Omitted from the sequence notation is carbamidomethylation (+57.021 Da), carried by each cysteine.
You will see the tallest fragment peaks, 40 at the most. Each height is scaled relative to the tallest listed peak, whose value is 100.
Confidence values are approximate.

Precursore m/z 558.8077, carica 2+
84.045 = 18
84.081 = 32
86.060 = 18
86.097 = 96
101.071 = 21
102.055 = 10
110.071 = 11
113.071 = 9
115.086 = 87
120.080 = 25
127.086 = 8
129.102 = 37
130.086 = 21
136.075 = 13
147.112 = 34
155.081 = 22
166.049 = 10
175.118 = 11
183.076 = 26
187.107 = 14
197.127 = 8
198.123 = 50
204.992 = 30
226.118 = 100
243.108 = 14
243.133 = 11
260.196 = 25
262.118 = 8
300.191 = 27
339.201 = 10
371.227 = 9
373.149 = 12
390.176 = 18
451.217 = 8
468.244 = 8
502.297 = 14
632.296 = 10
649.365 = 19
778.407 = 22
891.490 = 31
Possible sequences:
1) [Delta:H(2)C(2)]-AQLEFNQIK (0.90)
Modifications: an acetaldehyde adduct on the N-terminus | Mass error: +3.0 ppm | Explained intensity: 67% | Bonds covered: 6 of 8 | Measured neutral mass: 1115.601 Da | Order not fixed by the main ion series: A1-Q2, N6-Q7
Interpreted peaks:
84.045 = 18 <immonium E-H2O>
84.081 = 32 <immonium K-NH3>
86.060 = 18 <?>
86.097 = 96 <immonium L/I>
101.071 = 21 <immonium Q>
102.055 = 10 <immonium E>
110.071 = 11 <?>
113.071 = 9 <?>
115.086 = 87 <?>
120.080 = 25 <immonium F>
127.086 = 8 <?>
129.102 = 37 <y1-H2O+>
130.086 = 21 <y1-NH3+>
136.075 = 13 <?>
147.112 = 34 <y1+>
155.081 = 22 <?>
166.049 = 10 <?>
175.118 = 11 <?>
183.076 = 26 <?>
187.107 = 14 <?>
197.127 = 8 <?>
198.123 = 50 <a2+>
204.992 = 30 <?>
226.118 = 100 <b2+>
243.108 = 14 <internal NQ>
243.133 = 11 <internal LE>
260.196 = 25 <y2+>
262.118 = 8 <internal FN>
300.191 = 27 <?>
339.201 = 10 <b3+>
371.227 = 9 <y3-NH3+>
373.149 = 12 <?>
390.176 = 18 <internal FNQ>
451.217 = 8 <b4-NH3+>
468.244 = 8 <b4+>
502.297 = 14 <y4+>
632.296 = 10 <?>
649.365 = 19 <y5+>
778.407 = 22 <y6+>
891.490 = 31 <y7+>

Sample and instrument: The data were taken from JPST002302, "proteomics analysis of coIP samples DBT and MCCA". In terms of species, the sample is from Mus musculus. Recorded for this sample: genotype: wild type; treatment: anti-MCCA antibody pull-down. Protease used: trypsin. MS instrument: Q Exactive | fragmentation: HCD.